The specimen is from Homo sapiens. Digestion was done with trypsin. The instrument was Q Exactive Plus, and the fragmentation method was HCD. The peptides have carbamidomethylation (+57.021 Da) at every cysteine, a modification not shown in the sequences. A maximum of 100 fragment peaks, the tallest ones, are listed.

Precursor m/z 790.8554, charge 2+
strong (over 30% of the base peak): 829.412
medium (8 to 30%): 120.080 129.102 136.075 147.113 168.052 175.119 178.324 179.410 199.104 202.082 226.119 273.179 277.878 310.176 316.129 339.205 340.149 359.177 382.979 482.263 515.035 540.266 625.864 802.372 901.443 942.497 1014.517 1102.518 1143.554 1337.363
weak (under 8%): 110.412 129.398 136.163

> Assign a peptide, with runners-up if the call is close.
1) NSNYCLPSYTAYK 0.99

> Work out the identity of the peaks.
y1 +K 147.11
y2 +Y 310.18
y4 +TA 482.26
y7 +PSY 829.41
y8 +L 942.50
y9 +C 1102.52
b2 +NS 202.08
b3 +N 316.13
y1-H2O 129.10
Imm-Y 136.08

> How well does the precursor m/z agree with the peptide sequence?
The error is -0.9 ppm, given a calculated m/z of 790.8561.

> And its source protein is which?
Ubiquitin carboxyl-terminal hydrolase 15 (USP15, Q9Y4E8), residues 260 to 272.

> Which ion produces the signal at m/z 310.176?
The ion y2 accounts for m/z 310.176: the last 2 residues (YK), charge 1+.

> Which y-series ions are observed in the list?
y1, y2, y4, y7, y8 and y9.